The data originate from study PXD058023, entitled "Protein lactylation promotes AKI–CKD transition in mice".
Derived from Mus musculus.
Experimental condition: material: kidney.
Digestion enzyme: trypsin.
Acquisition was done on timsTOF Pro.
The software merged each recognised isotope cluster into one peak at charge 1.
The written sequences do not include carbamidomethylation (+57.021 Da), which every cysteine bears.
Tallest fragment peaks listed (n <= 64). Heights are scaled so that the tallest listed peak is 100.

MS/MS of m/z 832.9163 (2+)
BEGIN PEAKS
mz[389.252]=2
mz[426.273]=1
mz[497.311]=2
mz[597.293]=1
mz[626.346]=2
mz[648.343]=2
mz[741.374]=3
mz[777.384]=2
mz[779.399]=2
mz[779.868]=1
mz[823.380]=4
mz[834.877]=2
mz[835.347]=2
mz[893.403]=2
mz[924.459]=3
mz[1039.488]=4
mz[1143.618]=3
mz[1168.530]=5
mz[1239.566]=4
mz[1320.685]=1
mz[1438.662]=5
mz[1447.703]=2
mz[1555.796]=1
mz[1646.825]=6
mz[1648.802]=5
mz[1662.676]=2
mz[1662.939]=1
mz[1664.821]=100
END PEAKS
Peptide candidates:
1. LLAQAEDFEQMK[hydroxyisobutyryl]R, good
PTMs: hydroxyisobutyrylation on K12 | Molecular formula: C72H117N19O24S | Theoretical neutral mass: 1663.8240 Da | Precursor error: -3.5 ppm | Intensity explained: 80% | Backbone bonds with an ion: 8 of 12 | Organism: Mus musculus | Order not fixed by the main ion series: A3-Q4, Q10-M11, K12-R13
Annotation:
389.25,y2
426.27,b4
497.31,b5
626.35,b6
648.34,y4
741.37,b7
777.38,y5
924.46,y6
1039.49,y7
1168.53,y8
1239.57,y9
1438.66,y11
1664.82,precursor